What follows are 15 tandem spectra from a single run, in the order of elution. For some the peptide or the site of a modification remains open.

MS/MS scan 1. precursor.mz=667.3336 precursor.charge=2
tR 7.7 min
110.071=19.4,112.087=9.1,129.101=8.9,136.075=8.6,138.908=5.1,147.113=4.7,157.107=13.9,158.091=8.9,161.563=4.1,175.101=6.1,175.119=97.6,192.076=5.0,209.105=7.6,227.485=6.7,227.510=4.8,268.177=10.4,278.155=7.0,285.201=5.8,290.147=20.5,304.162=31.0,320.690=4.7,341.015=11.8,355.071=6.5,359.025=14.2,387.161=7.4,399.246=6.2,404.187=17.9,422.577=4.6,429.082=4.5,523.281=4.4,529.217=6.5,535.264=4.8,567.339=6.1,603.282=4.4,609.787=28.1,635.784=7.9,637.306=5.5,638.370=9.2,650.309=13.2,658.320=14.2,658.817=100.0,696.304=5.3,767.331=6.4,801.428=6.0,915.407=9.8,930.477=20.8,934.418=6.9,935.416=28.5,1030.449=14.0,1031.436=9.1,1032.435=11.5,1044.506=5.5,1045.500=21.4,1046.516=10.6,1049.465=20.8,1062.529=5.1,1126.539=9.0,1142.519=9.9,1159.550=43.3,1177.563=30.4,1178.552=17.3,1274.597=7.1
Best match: RKNPAAYENDR
Estimated confidence: 99%
Intensity explained: 62%
Precursor neutral mass: 1332.653 Da
Peaks accounted for: 112.09 Imm-R-NH3; 136.08 Imm-Y; 157.11 y1-H2O+; 158.09 y1-NH3+; 175.12 y1+; 268.18 b2-NH3+; 285.20 b2+; 290.15 y2+; 387.16 y3-NH3+; 399.25 b3+; 404.19 y3+; 567.34 b5+; 638.37 b6+; 658.32 prec-H2O++; 658.82 prec-NH3++; 696.30 y5+; 767.33 y6+; 801.43 b7+; 930.48 b8+; 935.42 y8+; 1031.44 y9-H2O+; 1032.44 y9-NH3+; 1044.51 b9+; 1049.47 y9+; 1142.52 b10-NH3+; 1159.55 b10+; 1177.56 y10+

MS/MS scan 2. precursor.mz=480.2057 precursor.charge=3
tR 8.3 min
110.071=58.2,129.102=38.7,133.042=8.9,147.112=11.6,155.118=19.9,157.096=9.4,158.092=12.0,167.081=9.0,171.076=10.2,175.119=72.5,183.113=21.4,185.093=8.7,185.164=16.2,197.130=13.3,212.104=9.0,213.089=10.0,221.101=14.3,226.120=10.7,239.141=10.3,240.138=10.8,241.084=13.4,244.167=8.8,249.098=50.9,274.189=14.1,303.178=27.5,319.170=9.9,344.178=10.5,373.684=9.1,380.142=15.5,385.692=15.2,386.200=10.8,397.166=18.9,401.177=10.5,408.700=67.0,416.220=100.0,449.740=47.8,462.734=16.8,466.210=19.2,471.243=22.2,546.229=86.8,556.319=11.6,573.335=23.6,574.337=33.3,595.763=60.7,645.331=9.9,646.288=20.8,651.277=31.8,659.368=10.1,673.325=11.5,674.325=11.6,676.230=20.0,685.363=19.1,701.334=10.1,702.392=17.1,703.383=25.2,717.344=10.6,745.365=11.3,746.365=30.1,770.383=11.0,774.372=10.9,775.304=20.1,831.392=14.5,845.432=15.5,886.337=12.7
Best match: M(+15.99)TVC(+57.02)DERDPSGR
Estimated confidence: 99%
Intensity explained: 35%
Precursor neutral mass: 1437.595 Da
Peaks accounted for: 133.04 Imm-C(cam); 158.09 y1-NH3+; 175.12 y1+; 185.09 b2-CH4SO+; 319.17 y3+; 344.18 y6++; 401.18 int DER; 408.70 y7++; 416.22 y4+; 466.21 y8++; 546.23 y9++; 595.76 y10++; 646.29 y11++

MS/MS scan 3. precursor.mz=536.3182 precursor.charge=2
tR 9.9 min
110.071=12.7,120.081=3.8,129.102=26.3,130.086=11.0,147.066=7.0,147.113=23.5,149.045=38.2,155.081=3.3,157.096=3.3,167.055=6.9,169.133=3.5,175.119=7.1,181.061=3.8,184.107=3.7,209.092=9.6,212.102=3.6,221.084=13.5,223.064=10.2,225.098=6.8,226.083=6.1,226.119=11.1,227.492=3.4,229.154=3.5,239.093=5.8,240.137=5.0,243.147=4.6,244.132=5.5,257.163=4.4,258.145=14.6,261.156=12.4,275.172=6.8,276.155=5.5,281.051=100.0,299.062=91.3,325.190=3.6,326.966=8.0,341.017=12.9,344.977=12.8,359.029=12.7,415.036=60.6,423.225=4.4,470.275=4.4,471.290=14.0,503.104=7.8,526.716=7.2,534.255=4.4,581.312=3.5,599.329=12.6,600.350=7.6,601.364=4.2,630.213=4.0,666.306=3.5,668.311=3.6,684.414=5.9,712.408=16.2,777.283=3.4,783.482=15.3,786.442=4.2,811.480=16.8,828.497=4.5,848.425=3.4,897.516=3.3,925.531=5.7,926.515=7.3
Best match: RQVQSLVNK
Estimated confidence: 90%
Intensity explained: 22%
Precursor neutral mass: 1070.622 Da
Peaks accounted for: 129.10 y1-H2O+; 130.09 y1-NH3+; 147.11 y1+; 243.15 y2-H2O+; 244.13 y2-NH3+; 261.16 y2+; 581.31 b5-H2O+; 599.33 b5+; 684.41 a6+; 712.41 b6+; 783.48 a7+; 811.48 b7+; 897.52 y8-H2O+; 925.53 b8+

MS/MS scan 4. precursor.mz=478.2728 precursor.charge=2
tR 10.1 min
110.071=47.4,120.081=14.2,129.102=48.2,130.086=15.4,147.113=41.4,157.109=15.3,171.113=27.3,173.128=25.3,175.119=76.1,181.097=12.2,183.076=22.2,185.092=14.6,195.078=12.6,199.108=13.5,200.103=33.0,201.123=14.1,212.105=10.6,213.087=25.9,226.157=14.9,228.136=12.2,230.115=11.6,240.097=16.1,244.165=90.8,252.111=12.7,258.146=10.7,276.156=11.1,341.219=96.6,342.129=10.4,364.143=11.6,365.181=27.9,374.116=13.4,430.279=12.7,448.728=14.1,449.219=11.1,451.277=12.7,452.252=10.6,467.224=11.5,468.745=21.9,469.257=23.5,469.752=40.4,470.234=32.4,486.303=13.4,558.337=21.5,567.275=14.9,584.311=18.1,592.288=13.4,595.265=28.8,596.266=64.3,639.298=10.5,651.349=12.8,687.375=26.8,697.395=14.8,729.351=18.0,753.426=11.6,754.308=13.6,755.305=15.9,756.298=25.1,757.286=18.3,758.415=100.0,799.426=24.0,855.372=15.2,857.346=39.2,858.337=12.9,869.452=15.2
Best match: RPSEPTLR
Estimated confidence: 90%
Intensity explained: 15%
Precursor neutral mass: 954.531 Da
Peaks accounted for: 157.11 y1-H2O+; 175.12 y1+; 469.26 prec-H2O++; 469.75 prec-NH3++; 470.23 b4+; 486.30 y4+; 799.43 y7+
Likely co-fragmented peptide: AQAEQAALR, charge 2, m/z 479.26; its peaks: 200.10 b2+; 430.28 y4+; 558.34 y5+; 687.38 y6+; 758.42 y7+

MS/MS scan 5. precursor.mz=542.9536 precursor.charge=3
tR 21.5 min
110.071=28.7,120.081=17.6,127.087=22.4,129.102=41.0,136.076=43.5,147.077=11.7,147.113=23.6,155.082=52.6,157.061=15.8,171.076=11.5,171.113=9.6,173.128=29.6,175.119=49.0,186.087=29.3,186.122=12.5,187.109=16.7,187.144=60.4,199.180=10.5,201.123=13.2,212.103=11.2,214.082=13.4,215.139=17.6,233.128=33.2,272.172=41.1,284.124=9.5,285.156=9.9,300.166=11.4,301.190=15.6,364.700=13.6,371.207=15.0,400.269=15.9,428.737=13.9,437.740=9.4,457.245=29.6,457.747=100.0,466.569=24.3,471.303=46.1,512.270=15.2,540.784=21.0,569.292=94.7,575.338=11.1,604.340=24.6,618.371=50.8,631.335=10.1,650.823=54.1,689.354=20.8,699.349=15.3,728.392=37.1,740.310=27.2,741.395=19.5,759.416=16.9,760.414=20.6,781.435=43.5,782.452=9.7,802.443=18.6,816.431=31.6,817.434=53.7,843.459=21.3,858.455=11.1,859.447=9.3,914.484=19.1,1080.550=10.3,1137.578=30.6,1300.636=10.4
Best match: TIAQGNLSNPDVQAAK
Estimated confidence: 90%
Intensity explained: 13%
Precursor neutral mass: 1625.839 Da
Peaks accounted for: 129.10 y1-H2O+; 147.11 y1+; 187.14 a2+; 201.12 y2-NH3+; 215.14 b2+; 364.70 y7++; 631.34 y6+; 728.39 y7+

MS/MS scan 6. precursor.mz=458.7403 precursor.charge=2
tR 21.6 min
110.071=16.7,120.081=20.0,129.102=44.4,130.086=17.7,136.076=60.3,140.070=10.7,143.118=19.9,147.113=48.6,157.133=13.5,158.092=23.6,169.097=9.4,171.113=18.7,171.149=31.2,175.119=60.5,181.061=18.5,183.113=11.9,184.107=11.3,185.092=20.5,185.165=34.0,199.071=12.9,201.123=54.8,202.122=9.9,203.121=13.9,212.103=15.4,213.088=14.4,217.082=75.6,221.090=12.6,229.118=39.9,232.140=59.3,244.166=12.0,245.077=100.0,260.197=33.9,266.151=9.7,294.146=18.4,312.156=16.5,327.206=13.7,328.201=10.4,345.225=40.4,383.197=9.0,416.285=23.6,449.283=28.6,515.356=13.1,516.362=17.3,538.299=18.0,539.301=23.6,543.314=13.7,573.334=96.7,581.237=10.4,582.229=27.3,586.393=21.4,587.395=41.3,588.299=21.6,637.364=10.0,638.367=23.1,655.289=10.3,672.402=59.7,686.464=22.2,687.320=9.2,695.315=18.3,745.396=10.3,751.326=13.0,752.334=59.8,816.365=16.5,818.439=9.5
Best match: DEVIDAVR
Estimated confidence: 95%
Intensity explained: 28%
Precursor neutral mass: 915.466 Da
Peaks accounted for: 158.09 y1-NH3+; 175.12 y1+; 217.08 a2+; 245.08 b2+; 328.20 y3-NH3+; 345.23 y3+; 573.33 y5+; 672.40 y6+

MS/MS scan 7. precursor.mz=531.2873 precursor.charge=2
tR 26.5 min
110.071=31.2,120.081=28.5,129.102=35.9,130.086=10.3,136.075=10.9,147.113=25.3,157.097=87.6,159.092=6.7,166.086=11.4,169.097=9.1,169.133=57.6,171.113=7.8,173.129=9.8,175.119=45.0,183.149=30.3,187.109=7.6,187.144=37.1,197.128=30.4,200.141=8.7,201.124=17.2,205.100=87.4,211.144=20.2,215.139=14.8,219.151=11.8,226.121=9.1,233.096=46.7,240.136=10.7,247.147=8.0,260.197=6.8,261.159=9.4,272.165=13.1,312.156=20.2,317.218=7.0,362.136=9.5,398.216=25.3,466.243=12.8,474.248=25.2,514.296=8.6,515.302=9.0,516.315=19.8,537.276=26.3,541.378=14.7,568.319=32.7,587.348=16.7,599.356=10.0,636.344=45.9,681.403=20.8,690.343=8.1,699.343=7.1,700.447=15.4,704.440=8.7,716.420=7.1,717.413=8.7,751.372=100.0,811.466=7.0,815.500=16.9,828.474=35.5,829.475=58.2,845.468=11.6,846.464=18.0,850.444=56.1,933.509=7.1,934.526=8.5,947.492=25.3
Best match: TMELAAQGLK
Estimated confidence: 99%
Intensity explained: 23%
Precursor neutral mass: 1060.560 Da
Peaks accounted for: 129.10 y1-H2O+; 130.09 y1-NH3+; 147.11 y1+; 205.10 a2+; 233.10 b2+; 260.20 y2+; 317.22 y3+; 362.14 b3+; 516.32 y5+; 587.35 y6+; 811.47 y8-H2O+; 829.48 y8+
Likely co-fragmented peptide: LPVDVAYQR, charge 2, m/z 530.79; its peaks: 175.12 y1+; 211.14 b2+; 466.24 y3+; 537.28 y4+; 636.34 y5+; 751.37 y6+; 850.44 y7+; 947.49 y8+

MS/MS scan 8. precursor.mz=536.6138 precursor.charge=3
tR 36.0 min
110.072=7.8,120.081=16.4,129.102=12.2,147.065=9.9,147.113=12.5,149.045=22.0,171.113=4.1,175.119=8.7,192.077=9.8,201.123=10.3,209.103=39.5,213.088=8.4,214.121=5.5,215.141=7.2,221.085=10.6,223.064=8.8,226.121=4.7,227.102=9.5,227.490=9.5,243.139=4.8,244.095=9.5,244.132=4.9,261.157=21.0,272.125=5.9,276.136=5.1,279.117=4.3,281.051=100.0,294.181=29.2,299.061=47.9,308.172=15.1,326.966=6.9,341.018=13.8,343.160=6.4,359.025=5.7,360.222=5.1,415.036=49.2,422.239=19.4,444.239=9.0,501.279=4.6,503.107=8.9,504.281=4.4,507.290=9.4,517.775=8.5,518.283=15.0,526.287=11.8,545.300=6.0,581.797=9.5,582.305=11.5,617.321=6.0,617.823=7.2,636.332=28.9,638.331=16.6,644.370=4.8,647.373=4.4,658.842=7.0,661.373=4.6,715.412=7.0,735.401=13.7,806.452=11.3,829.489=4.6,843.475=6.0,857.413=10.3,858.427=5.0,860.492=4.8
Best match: KPFQSPDGIMFVNK
Estimated confidence: 90%
Intensity explained: 14%
Precursor neutral mass: 1606.820 Da
Peaks accounted for: 120.08 Imm-F; 129.10 y1-H2O+; 147.11 y1+; 244.13 y2-NH3+; 261.16 y2+; 360.22 y3+; 501.28 b4+; 507.29 y4+; 638.33 y5+; 857.41 b8+

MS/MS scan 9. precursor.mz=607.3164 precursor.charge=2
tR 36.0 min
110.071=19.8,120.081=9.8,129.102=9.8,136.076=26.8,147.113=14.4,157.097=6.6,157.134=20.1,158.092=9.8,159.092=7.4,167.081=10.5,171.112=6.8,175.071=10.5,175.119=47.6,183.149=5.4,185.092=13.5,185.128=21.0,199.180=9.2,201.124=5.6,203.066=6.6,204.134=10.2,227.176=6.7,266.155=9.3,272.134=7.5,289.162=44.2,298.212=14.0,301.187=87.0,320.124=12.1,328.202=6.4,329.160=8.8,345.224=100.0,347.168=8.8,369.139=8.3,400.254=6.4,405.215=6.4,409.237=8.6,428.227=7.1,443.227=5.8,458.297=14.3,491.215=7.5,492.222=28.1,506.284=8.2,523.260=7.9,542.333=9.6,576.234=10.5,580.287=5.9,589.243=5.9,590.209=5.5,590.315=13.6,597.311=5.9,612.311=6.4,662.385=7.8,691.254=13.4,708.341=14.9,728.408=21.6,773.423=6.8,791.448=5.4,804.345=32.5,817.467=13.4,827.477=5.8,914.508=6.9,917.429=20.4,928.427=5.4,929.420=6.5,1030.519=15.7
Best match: DSPSVWAAVPGK
Estimated confidence: 99%
Intensity explained: 25%
Precursor neutral mass: 1212.618 Da
Peaks accounted for: 129.10 y1-H2O+; 147.11 y1+; 159.09 Imm-W; 175.07 a2+; 203.07 b2+; 204.13 y2+; 301.19 y3+; 329.16 int WAA; 369.14 b4-H2O+; 400.25 y4+; 428.23 int VWAA; 506.28 y10++; 542.33 y6+; 612.31 int PSVWAA; 728.41 y7+; 827.48 y8+; 914.51 y9+

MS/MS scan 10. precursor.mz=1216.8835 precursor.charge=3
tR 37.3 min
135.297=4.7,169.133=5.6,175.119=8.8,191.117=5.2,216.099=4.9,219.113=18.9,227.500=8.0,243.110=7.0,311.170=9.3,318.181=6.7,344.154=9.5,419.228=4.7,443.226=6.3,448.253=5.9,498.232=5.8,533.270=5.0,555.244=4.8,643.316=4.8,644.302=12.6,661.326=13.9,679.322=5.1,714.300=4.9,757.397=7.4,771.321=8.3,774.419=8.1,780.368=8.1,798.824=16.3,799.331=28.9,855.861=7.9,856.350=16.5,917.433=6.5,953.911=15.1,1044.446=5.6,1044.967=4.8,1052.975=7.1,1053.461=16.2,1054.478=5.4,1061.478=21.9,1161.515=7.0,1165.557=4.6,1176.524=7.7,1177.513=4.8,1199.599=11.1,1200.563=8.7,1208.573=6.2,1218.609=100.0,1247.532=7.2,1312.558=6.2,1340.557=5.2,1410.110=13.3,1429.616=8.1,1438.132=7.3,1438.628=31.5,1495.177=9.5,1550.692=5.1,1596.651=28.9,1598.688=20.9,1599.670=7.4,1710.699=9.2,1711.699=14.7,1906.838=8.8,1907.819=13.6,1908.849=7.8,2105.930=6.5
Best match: FAVTNQIGPVEGDSEPTPVNPC(+57.02)YDGSHTC(+57.02)ATTAR
Estimated confidence: 99%
Intensity explained: 46%
Precursor neutral mass: 3647.629 Da
Peaks accounted for: 175.12 y1+; 191.12 a2+; 219.11 b2+; 311.17 int PVN; 318.18 b3+; 419.23 b4+; 443.23 int VTNQ; 448.25 y4+; 533.27 b5+; 643.32 b6-H2O+; 644.30 b6-NH3+; 661.33 b6+; 679.32 y6+; 757.40 b7-NH3+; 774.42 b7+; 780.37 y7+; 798.82 y14++; 799.33 y14++ isotope; 855.86 y15++; 917.43 y8+; 953.91 y17++; 1044.45 y10-NH3+; 1052.98 y19++; 1061.48 y10+; 1176.52 y11+; 1429.62 y27-NH3++; 1438.13 y27++; 1596.65 y14+; 1710.70 y15+; 1711.70 y15+ isotope; 1906.84 y17+

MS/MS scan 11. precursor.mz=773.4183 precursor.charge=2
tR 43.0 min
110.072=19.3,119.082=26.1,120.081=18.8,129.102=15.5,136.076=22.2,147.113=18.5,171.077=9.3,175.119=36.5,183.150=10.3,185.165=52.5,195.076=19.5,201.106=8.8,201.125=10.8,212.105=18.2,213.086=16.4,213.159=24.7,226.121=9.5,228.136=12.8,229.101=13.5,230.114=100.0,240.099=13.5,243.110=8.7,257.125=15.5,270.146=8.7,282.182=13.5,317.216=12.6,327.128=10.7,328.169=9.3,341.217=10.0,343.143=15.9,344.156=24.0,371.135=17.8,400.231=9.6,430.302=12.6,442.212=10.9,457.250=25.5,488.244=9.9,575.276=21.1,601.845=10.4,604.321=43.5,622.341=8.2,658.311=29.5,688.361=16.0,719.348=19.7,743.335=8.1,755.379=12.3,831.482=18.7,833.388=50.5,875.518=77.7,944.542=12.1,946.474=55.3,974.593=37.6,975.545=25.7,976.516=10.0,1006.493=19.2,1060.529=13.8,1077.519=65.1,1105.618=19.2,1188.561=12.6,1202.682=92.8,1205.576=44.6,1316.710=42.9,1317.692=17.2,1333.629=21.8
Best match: TQNPMVTGTSVLGLK
Estimated confidence: 99%
Intensity explained: 32%
Precursor neutral mass: 1544.822 Da
Peaks accounted for: 129.10 y1-H2O+; 147.11 y1+; 212.11 b2-H2O+; 213.09 b2-NH3+; 230.11 b2+; 317.22 y3+; 327.13 b3-NH3+; 328.17 int PMV; 343.14 int NPM; 344.16 b3+; 430.30 y4+; 442.21 int NPMV; 601.85 y12++; 875.52 y9+; 974.59 y10+; 1202.68 y12+
Likely co-fragmented peptide: VIGHPDIVINNAAGNFISPSER, charge 3, m/z 774.07; its peaks: 175.12 y1+; 213.16 b2+; 488.24 y4+; 575.28 y5+; 688.36 y6+; 1006.49 y9+

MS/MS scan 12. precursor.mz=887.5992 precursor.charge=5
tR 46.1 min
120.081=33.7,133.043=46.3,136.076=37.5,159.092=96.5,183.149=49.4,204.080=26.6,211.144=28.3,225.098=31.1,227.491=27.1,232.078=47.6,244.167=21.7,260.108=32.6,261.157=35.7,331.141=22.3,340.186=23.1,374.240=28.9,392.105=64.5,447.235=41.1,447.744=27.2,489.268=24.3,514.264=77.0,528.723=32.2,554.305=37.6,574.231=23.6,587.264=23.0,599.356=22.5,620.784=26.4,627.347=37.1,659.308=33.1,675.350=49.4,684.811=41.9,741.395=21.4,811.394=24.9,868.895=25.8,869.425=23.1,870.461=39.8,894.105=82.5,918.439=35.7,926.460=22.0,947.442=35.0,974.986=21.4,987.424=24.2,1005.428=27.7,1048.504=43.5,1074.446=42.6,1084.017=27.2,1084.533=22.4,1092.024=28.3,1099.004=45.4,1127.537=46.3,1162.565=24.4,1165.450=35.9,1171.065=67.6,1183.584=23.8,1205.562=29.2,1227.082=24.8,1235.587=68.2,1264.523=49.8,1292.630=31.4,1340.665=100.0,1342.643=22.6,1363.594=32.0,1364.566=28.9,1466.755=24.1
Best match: AYHPQC(+57.02)FTC(+57.02)VVC(+57.02)AC(+57.02)PLEGTSFIVDQANRPHC(+57.02)VPDYHK
Estimated confidence: 90%
Intensity explained: 45%
Precursor neutral mass: 4432.960 Da
Peaks accounted for: 120.08 Imm-F; 133.04 Imm-C(cam); 136.08 Imm-Y; 340.19 int PLE; 392.11 int C(+57.02)AC(+57.02); 447.24 y3+; 574.23 b9-H2O++; 659.31 y5+; 811.39 y13++; 868.90 y14++; 894.11 y23+++; 918.44 y15++; 947.44 y24+++; 974.99 y16++; 987.42 b8-H2O+; 1005.43 b8+; 1048.50 y17++; 1092.02 y18++; 1162.57 y20-NH3++; 1165.45 b9+; 1171.07 y20++; 1227.08 y21-NH3++; 1235.59 y21++; 1264.52 b10+; 1340.67 y23++; 1363.59 b11+

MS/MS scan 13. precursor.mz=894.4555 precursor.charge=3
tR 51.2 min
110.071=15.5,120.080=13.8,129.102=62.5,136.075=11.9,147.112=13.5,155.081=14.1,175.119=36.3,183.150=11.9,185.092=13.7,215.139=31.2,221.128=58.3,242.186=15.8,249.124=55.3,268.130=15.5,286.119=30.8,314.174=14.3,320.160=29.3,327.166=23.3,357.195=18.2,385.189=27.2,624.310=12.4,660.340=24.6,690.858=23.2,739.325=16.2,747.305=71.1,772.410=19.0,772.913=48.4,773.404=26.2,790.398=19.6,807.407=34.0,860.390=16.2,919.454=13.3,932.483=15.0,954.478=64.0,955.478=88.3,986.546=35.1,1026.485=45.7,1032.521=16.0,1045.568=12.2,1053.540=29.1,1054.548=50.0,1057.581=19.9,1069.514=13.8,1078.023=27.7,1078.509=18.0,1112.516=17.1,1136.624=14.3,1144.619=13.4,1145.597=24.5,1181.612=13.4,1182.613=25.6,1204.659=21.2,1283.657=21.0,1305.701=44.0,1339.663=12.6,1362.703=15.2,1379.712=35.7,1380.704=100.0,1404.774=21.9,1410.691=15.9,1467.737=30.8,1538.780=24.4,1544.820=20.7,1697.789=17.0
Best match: QSDILSVLKPAVGNANDVIPEC(+57.02)ADR
Estimated confidence: 60%
Precursor neutral mass: 2680.345 Da
Peaks accounted for: 175.12 y1+; 747.31 y6+; 860.39 y7+; 1404.77 b14-H2O+; 1697.79 y16+

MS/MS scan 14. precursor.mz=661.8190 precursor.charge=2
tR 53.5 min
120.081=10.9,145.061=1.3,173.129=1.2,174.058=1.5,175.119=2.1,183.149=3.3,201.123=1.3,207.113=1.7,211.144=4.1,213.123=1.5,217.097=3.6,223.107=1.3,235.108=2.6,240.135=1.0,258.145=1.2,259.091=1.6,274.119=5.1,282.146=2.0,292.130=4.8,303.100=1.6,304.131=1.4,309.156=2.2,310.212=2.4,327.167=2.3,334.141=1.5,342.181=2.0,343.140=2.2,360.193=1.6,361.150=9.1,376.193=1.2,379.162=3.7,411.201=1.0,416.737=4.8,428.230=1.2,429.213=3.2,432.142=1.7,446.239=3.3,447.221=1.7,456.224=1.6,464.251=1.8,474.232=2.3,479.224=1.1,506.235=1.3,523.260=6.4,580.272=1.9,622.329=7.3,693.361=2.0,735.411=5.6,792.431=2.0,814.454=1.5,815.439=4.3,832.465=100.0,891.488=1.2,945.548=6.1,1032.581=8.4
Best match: (+42.01)-MEEVVITGMSGK
Estimated confidence: 90%
Intensity explained: 5%
Precursor neutral mass: 1321.623 Da
Peaks accounted for: 174.06 b1+; 303.10 b2+; 432.14 b3+; 479.22 y5+; 580.27 y6+; 693.36 y7+; 792.43 y8+; 891.49 y9+
Likely co-fragmented peptide: GSFSLPLVFNSR, charge 2, m/z 662.36; its peaks: 145.06 b2+; 175.12 y1+; 292.13 b3+; 376.19 y3+; 379.16 b4+; 523.26 y4+; 622.33 y5+; 735.41 y6+; 832.47 y7+; 945.55 y8+; 1032.58 y9+

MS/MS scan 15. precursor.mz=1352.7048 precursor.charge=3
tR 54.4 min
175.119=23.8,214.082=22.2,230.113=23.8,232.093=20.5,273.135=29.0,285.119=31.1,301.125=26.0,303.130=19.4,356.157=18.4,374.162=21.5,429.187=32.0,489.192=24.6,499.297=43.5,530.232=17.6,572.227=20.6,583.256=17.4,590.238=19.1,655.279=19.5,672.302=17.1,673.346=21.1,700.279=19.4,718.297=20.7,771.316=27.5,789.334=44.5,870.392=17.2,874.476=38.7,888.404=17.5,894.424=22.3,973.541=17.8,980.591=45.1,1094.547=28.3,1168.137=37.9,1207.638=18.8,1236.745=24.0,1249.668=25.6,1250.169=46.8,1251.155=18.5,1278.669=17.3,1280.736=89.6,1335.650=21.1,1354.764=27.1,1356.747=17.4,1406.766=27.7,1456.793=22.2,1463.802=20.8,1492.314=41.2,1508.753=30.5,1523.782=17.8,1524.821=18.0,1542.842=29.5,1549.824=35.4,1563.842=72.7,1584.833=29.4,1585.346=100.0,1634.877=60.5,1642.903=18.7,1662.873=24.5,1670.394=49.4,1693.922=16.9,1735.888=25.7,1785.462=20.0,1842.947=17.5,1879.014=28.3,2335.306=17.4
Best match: NWQTAATSLSASNLIYPIFVTDVPDDKQPIASLPGVAR
Estimated confidence: 90%
Intensity explained: 29%
Precursor neutral mass: 4055.093 Da
Peaks accounted for: 175.12 y1+; 273.14 a2+; 301.13 b2+; 429.19 b3+; 499.30 y5+; 530.23 b4+; 583.26 b5-H2O+; 655.28 b6-NH3+; 672.30 b6+; 980.59 y10+; 1168.14 y22++; 1236.75 y12+; 1249.67 y23++; 1250.17 y23++ isotope; 1563.84 y15+; 1879.01 y18+; 2335.31 y22+

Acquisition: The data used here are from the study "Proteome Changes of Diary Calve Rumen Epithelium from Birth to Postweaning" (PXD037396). The sample under study is from Bos taurus. Conditions of this sample: strain: Holstein; material: rumen epithelium. Proteins were proteolysed with trypsin. Which instrument and fragmentation? Q Exactive HF and HCD.